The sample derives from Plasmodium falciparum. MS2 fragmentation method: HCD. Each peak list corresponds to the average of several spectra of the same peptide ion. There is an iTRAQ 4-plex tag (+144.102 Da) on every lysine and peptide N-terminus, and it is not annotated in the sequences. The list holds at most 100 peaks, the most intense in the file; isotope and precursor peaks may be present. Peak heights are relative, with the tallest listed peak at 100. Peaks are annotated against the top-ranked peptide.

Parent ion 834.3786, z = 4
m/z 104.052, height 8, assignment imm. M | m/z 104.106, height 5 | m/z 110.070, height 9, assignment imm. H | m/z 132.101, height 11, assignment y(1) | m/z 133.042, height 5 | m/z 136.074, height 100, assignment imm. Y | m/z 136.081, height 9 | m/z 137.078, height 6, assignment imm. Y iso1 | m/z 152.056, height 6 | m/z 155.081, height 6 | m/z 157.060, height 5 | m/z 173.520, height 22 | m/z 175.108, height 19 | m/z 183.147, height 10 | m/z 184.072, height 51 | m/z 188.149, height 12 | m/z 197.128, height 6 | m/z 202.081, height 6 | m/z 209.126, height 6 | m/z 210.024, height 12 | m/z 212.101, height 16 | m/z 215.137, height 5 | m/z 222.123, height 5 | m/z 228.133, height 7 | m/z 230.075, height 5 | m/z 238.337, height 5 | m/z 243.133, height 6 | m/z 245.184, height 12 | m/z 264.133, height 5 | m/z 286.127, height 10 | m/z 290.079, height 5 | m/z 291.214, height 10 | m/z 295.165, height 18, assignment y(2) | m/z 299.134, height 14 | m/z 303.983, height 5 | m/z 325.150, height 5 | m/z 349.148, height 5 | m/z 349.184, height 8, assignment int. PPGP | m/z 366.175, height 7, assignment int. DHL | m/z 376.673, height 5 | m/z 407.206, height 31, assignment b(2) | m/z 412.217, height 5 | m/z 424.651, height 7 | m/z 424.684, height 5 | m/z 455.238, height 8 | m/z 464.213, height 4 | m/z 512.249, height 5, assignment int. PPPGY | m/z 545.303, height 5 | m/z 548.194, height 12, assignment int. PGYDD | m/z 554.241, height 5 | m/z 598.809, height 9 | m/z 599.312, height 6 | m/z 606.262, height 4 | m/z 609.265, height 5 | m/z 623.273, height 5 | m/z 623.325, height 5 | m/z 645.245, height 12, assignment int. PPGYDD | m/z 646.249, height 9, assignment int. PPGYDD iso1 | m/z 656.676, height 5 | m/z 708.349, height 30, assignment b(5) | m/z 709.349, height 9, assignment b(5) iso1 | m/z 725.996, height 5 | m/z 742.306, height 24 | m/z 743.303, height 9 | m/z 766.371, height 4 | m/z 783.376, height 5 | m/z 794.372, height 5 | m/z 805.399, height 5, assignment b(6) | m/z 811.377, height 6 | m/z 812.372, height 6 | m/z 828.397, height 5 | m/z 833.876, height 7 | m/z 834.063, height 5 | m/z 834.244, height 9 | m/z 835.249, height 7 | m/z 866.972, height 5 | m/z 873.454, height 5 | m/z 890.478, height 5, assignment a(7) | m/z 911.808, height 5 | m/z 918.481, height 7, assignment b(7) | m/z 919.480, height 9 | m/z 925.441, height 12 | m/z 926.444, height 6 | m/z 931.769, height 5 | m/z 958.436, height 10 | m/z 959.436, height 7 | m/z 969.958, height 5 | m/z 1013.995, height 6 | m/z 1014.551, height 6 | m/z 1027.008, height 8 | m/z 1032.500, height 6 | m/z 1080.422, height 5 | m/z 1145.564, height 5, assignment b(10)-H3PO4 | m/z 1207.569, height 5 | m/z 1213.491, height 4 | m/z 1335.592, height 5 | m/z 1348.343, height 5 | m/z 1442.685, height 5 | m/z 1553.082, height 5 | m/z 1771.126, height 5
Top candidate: FDPFGPIGTS(+79.97)PPGPNPDHLPPPGYDDMYL (0.50) / FDPFGPIGTSPPGPNPDHLPPPGY(+79.97)DDMYL (0.25) / FDPFGPIGT(+79.97)SPPGPNPDHLPPPGYDDMYL (0.10)